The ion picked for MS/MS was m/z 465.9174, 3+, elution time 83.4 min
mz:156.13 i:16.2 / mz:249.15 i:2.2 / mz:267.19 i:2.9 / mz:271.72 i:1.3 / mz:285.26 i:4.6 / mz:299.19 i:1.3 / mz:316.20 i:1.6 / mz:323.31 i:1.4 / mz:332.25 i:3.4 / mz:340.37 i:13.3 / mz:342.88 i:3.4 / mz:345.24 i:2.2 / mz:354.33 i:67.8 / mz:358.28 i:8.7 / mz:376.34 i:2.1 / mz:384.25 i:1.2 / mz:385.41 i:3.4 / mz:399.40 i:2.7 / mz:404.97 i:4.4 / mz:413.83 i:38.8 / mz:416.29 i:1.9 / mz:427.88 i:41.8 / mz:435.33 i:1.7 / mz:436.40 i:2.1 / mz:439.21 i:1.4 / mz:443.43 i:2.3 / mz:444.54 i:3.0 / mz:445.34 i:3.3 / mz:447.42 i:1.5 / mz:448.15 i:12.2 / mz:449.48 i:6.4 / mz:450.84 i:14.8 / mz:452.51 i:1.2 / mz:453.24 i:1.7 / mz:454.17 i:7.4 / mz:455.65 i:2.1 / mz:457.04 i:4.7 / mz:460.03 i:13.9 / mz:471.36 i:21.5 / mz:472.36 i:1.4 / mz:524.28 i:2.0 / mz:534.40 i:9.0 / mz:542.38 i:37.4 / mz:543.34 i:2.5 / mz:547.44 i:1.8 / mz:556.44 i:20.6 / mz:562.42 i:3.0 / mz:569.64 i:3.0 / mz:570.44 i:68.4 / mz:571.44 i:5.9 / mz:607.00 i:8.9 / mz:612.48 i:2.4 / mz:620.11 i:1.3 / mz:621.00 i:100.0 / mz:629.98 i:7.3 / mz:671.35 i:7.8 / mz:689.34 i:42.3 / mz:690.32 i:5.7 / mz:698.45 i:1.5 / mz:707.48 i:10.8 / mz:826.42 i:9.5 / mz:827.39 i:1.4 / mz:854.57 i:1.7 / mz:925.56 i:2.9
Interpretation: (tmt)-QLVHFAWEH
Estimated confidence: 99%
Mods: a TMT 6/10/11-plex tag on the N-terminus | Molecular formula: C64[13C]4H95N16[15N]O15 | Calculated mass: 1394.7298 Da | Precursor error: +0.4 ppm | Share of listed intensity explained: 77% | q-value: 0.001 | Protein match: Opioid growth factor receptor (OGFR, Q9NZT2) | Protein positions: 269-277 | Precursor neutral mass: 1394.730 Da | Termini: one end was not made by the enzyme | Order not fixed by the main ion series: A6-W7
Annotation: 621.00 -> b_8++, 570.44 -> b_3, 354.33 -> b_4++, 689.34 -> y_5, 427.88 -> b_5++, 413.83 -> y_6++, 542.38 -> y_4 or a_3, 471.36 -> b_2, 556.44 -> b_7++, 156.13 -> y_1, 460.03 -> p-H2O+++, 707.48 -> b_4, 826.42 -> y_6, 358.28 -> b_1, 671.35 -> y_5-H2O, 571.44 -> b_3 M+1, 690.32 -> y_5 M+1, 285.26 -> y_2, 267.19 -> y_2-H2O, 443.43 -> a_2, 854.57 -> b_5, 827.39 -> y_6 M+1, 472.36 -> b_2 M+1

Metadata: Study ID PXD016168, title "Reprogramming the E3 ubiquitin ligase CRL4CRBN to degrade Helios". Taxonomy: Homo sapiens. The sample: run type: fraction series; strain: Jurkat; material: cells; health: T-cell acute lymphoblastic leukemia cell line; time: 4 hours; tmt channels: vehicle (DMSO) x3, ALV1 1 µM, ALV2 1 µM; fraction: 11. The sample was digested using trypsin. Spectra were recorded on Orbitrap Fusion Lumos using CID fragmentation. Fragments were measured at unit resolution, so match them within 0.5 m/z.